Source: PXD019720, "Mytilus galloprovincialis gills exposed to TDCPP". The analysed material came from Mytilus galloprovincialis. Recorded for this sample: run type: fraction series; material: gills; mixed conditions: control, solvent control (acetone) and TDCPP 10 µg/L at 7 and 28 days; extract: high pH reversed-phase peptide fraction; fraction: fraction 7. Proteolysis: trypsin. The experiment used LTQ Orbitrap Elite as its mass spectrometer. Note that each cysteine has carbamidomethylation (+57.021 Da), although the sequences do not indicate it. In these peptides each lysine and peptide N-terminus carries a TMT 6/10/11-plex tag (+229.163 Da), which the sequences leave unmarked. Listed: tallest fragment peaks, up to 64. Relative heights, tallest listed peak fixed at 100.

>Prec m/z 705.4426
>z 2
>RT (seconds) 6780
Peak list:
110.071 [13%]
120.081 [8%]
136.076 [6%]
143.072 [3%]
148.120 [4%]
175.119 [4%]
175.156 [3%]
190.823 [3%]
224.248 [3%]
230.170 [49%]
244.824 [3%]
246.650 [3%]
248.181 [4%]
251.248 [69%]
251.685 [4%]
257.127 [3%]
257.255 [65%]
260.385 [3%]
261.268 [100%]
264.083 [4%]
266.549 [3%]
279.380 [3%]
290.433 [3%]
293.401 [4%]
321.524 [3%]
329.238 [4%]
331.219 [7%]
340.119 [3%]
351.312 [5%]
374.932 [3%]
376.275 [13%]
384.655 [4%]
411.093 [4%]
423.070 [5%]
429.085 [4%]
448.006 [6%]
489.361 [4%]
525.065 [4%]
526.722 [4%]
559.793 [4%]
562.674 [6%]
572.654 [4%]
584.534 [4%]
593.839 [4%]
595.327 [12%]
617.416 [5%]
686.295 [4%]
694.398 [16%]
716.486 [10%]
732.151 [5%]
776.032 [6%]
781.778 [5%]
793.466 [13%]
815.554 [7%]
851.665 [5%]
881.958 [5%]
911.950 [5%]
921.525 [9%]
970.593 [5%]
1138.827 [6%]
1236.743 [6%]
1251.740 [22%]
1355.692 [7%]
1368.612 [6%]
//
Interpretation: TYTVVQIK
Conf.: 99%
Could also be: none
Elemental formula: C60[13C]8H114N12[15N]2O17; Theoretical neutral mass: 1408.8695 Da; Error: +0.8 ppm; Backbone bonds with an ion: 6 of 7; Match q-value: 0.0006; Protein match: serine--tRNA ligase (MGAL_10B017460, A0A8B6DXE5); Location: 98-105; Species: Mytilus galloprovincialis; Measured neutral mass: 1408.871 Da; Order not fixed by the main ion series: Y2-T3
Interpreted peaks: imm(Y) 136.076; tag ion 230.170; b1 331.219; y1 376.275; y2 489.361; b3 595.327; y3 617.416; b4 694.398; y4 716.486; b5 793.466; y5 815.554; b6 921.525